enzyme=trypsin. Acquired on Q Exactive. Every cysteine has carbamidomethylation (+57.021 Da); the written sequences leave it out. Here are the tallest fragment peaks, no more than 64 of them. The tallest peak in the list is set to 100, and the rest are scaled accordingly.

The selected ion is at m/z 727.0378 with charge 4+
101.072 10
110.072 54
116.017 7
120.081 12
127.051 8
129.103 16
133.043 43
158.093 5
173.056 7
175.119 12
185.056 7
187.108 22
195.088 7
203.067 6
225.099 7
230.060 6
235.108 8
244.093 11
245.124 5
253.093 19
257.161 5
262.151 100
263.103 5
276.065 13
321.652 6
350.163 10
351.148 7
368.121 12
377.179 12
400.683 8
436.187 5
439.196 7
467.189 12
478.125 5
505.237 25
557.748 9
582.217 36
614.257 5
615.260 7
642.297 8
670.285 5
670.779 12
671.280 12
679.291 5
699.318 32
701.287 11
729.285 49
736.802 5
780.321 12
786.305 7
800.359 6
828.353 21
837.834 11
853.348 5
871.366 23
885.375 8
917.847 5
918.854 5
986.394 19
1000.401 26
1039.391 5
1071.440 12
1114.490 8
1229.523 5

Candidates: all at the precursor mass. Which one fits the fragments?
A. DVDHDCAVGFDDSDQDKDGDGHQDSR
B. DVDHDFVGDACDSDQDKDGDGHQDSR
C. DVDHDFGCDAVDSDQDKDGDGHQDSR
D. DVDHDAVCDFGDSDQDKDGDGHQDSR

Candidate B. Ion types: b and y; matched: 21 for A, 28 for B, 23 for C and 21 for D.

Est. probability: 0.99
Peak labels: 175.119 y1 | 262.151 y2 | 377.179 y3 | 505.237 y4 | 642.297 y5 | 321.652 y5++ | 699.318 y6 | 350.163 y6++ | 871.366 y8 | 436.187 y8++ | 986.394 y9 | 1114.490 y10 | 557.748 y10++ | 1229.523 y11 | 615.260 y11++ | 679.291 y12++ | 736.802 y13++ | 780.321 y14++ | 837.834 y15++ | 917.847 y16++ | 1039.391 y19++ | 467.189 b4 | 582.217 b5 | 729.285 b6 | 828.353 b7 | 885.375 b8 | 1000.401 b9 | 1071.440 b10 | 158.093 y1-NH3 | 245.124 y2-NH3 | 853.348 y8-H2O | 670.285 y12-H2O++ | 670.779 y12-NH3++ | 187.108 a2 | 439.196 a4 | 701.287 a6 | 800.359 a7 | 173.056 internal GD | 185.056 internal DS-H2O | 195.088 internal GH | 203.067 internal DS | 225.099 internal DH-CO | 235.108 internal DF-CO | 244.093 internal DQ | 253.093 internal DH | 263.103 internal DF | 276.065 internal CD | 368.121 internal DHD | 478.125 internal CDSD | 101.072 imm(Q) | 110.072 imm(H) | 120.081 imm(F) | 133.043 imm(C(cam)) | 671.280 y12-NH3++ isotope